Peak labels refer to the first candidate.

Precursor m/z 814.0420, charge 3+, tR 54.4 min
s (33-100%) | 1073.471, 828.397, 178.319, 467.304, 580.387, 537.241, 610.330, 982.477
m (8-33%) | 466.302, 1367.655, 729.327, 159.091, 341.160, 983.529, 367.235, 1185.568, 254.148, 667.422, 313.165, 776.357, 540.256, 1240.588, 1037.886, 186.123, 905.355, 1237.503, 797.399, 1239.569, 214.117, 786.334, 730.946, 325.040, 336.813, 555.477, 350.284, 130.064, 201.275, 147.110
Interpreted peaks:
147.110 → y1+ +K
776.357 → y6+
1073.471 → y9+ +PAE
537.241 → y9++
729.327 → b6+
828.397 → b7+ +V
982.477 → b9+ +PG
1239.569 → b11+ +WA
1367.655 → b12+ +Q
254.148 → internal VPG
341.160 → internal PGW
540.256 → internal PGWAQ
159.091 → immonium W
Putative peptide: RWEAGEVPGWAQPAEEDEQQK
Reliability: 90%
Competing matches: n/a
Calculated monoisotopic mass: 2439.1091 Da
Precursor error: -2.0 ppm
Protein: BY PROTMAP: gi|647398855|emb|CDR43090.1| RHTO0S07e08196g1_1 [Rhodosporidium toruloides] (FGENESH: predicted gene_7.271, A0A0K3CHQ9)
Location: 238-258
Taxon: Rhodotorula toruloides
Observed mass: 2439.104 Da

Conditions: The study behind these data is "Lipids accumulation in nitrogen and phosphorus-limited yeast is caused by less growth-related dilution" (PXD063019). Species listed for the study: Yarrowia lipolytica and Rhodotorula toruloides. Conditions of this sample: strain: IFO0880; material: cells; method: label-free data-dependent acquisition, Orbitrap Fusion Lumos. Peptides were generated by digestion with trypsin. Frag. method: HCD.